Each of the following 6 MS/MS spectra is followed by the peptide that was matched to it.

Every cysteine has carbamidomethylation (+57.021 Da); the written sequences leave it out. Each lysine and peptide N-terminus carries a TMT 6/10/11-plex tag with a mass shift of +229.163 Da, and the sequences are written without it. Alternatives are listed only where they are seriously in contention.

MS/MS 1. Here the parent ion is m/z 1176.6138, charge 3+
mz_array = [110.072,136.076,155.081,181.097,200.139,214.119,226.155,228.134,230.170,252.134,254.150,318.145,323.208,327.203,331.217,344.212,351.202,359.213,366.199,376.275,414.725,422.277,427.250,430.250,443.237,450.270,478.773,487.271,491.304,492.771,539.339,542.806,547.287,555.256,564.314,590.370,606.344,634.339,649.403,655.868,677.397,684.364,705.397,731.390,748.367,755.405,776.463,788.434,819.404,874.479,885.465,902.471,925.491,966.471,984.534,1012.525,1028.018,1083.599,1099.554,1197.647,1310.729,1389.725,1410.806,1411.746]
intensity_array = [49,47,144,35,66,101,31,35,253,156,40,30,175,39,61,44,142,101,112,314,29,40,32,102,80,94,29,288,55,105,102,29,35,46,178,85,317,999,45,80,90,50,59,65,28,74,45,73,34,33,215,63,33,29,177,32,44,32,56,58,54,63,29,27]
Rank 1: EAGFPPGVVNIVPGYGPTAGAAISSHM(+15.99)DVDK
Conf.: good
Other candidates: none found
Neutral mass: 3526.820 Da
Ion assignments: {"110.072": "immonium H", "136.076": "immonium Y", "155.081": "internal PG", "200.139": "internal NI-28", "214.119": "internal VN", "228.134": "internal NI", "230.170": "tag ion", "252.134": "internal PPG", "254.150": "internal PGV", "318.145": "internal PGY", "327.203": "internal VNI", "331.217": "a1", "351.202": "internal PPGV", "359.213": "b1", "376.275": "y1", "430.250": "b2", "450.270": "internal PPGVV", "487.271": "b3", "491.304": "y2", "564.314": "internal PPGVVN", "590.370": "y3", "606.344": "a4", "634.339": "b4", "705.397": "y4", "731.390": "b5", "788.434": "y5-64", "885.465": "b7", "925.491": "y6-64", "984.534": "b8", "1012.525": "y7-64", "1083.599": "b9", "1099.554": "y8-64", "1197.647": "b10", "1310.729": "b11", "1411.746": "y12-64"}

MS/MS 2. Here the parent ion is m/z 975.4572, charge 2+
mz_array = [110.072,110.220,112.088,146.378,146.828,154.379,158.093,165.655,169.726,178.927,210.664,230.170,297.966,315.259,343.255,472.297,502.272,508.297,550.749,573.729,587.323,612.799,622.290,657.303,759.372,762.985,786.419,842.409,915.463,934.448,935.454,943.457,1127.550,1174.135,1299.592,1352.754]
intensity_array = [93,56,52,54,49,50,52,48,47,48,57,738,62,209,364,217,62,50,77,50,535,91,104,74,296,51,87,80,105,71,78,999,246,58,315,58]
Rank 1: LEDGDM(+15.99)EEAAAAAAAGGR
Conf.: good
Other candidates: none found
Neutral mass: 1948.900 Da
Ion assignments: {"112.088": "immonium R-17", "158.093": "y1-17", "230.170": "tag ion", "315.259": "a1", "343.255": "b1", "472.297": "b2", "502.272": "y6", "587.323": "b3", "759.372": "b5", "786.419": "y10", "842.409": "b6-64", "915.463": "y11", "943.457": "prec-64^2+", "1127.550": "y13-64", "1299.592": "y15-64"}

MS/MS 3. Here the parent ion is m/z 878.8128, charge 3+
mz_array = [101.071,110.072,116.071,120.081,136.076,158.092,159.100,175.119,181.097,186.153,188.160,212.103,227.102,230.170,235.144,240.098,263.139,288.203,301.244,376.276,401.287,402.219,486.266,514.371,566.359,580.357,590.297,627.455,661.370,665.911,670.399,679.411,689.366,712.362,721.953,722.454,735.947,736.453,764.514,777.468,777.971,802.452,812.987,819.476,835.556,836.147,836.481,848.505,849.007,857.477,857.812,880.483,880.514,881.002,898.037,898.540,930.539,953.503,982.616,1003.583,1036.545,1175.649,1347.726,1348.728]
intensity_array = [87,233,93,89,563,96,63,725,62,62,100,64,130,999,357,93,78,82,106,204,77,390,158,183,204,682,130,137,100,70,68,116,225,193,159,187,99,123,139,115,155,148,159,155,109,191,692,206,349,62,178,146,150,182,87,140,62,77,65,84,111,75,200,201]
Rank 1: GDTSVLKPTLM(+15.99)AAVPEIM(+15.99)DR
Conf.: good
Other candidates: none found
Neutral mass: 2633.417 Da
Ion assignments: {"158.092": "y1-17", "175.119": "y1", "230.170": "tag ion", "402.219": "b2", "486.266": "y4-64", "580.357": "b7^2+", "590.297": "b4", "661.370": "a5", "670.399": "b9-18^2+", "679.411": "b9^2+", "689.366": "b5", "712.362": "y6-64", "735.947": "b10^2+", "736.453": "b10^2+ isotope", "802.452": "b6", "836.481": "b12-17^2+", "857.477": "prec-64^3+", "857.812": "prec-64^3+ isotope", "880.514": "b13^2+", "953.503": "y9-64"}

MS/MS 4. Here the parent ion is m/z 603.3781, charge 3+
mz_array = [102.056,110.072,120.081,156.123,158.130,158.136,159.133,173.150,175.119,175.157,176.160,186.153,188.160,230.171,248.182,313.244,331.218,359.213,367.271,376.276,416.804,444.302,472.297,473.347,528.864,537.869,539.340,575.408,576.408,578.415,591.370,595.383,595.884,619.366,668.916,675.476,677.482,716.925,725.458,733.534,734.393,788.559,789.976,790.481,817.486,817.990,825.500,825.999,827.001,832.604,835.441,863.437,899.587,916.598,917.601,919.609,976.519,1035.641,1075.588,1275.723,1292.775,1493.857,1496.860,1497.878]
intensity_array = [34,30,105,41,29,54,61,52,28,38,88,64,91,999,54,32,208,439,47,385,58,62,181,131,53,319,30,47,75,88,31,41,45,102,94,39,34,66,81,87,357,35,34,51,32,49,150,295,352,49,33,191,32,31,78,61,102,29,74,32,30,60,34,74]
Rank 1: ELFDELVKK
Conf.: firm
Other candidates: none found
Neutral mass: 1807.112 Da
Ion assignments: {"102.056": "immonium E", "120.081": "immonium F", "230.171": "tag ion", "331.218": "a1", "359.213": "b1", "367.271": "y2^2+", "376.276": "y1", "416.804": "y3^2+", "444.302": "a2", "472.297": "b2", "473.347": "y4^2+", "528.864": "y5-18^2+", "537.869": "y5^2+", "591.370": "a3", "595.383": "y6^2+", "595.884": "y6^2+ isotope", "619.366": "b3", "668.916": "y7^2+", "716.925": "b8^2+", "725.458": "y8^2+", "733.534": "y2", "734.393": "b4", "832.604": "y3", "835.441": "a5", "863.437": "b5", "976.519": "b6", "1075.588": "b7"}

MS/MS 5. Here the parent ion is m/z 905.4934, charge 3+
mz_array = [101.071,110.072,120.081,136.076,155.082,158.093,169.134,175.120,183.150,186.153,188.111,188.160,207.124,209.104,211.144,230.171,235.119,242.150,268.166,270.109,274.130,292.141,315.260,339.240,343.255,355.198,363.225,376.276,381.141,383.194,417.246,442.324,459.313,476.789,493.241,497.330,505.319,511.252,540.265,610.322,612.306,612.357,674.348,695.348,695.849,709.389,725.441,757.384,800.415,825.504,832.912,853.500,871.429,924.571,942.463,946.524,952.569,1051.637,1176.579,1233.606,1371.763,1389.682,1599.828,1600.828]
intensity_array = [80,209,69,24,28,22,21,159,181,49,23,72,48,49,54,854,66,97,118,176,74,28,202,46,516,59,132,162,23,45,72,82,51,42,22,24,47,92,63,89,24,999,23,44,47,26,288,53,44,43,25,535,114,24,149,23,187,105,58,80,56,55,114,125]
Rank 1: LPGDIQVVPIGVGPHANM(+15.99)QELER
Conf.: good
Other candidates: none found
Neutral mass: 2713.458 Da
Ion assignments: {"101.071": "immonium Q", "110.072": "immonium H", "155.082": "internal PG", "158.093": "y1-17", "175.120": "y1", "183.150": "internal PI-28", "207.124": "internal PH-28", "209.104": "internal HA", "211.144": "internal PI", "230.171": "tag ion", "235.119": "internal PH", "242.150": "internal IQ", "268.166": "internal PIG", "270.109": "internal PGD", "292.141": "internal GPH", "315.260": "a1", "343.255": "b1", "383.194": "internal PGDI", "417.246": "y3", "497.330": "b3", "511.252": "internal PGDIQ", "610.322": "internal PGDIQV", "612.357": "b4", "674.348": "y5", "725.441": "b5", "757.384": "y6-64", "825.504": "a6", "853.500": "b6", "871.429": "y7-64", "924.571": "a7", "942.463": "y8-64", "952.569": "b7", "1051.637": "b8", "1176.579": "y10-64", "1233.606": "y11-64", "1389.682": "y13-64", "1599.828": "y15-64", "1600.828": "y15-64 isotope"}

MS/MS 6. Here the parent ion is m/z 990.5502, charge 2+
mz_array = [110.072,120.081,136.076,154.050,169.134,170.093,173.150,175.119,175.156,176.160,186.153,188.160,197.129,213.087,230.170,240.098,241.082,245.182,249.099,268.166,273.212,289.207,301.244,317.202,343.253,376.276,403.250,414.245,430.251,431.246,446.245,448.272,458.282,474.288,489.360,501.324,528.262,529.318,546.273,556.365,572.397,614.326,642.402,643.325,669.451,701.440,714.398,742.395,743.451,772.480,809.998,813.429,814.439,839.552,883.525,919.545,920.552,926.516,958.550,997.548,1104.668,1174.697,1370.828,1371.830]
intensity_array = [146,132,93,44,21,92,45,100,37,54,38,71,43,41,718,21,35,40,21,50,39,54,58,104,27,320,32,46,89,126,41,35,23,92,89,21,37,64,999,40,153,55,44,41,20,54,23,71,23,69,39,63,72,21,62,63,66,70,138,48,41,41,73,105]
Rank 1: SNDPVALAFAEM(+15.99)LK
Conf.: good
Other candidates: none found
Neutral mass: 1979.086 Da
Ion assignments: {"120.081": "immonium F", "230.170": "tag ion", "268.166": "internal PVA", "289.207": "a1", "317.202": "b1", "376.276": "y1", "403.250": "a2", "431.246": "b2", "489.360": "y2", "528.262": "b3-18", "546.273": "b3", "572.397": "y3-64", "643.325": "b4", "701.440": "y4-64", "714.398": "a5", "742.395": "b5", "772.480": "y5-64", "813.429": "b6", "919.545": "y6-64", "920.552": "y6-64 isotope", "926.516": "b7", "958.550": "prec-64^2+", "997.548": "b8", "1174.697": "y9-64", "1370.828": "y11-64", "1371.830": "y11-64 isotope"}

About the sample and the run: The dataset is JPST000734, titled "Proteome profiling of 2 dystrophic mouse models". The sample was taken from Mus musculus. The proteins had been digested by trypsin. Instrument: Q Exactive; fragmentation: HCD.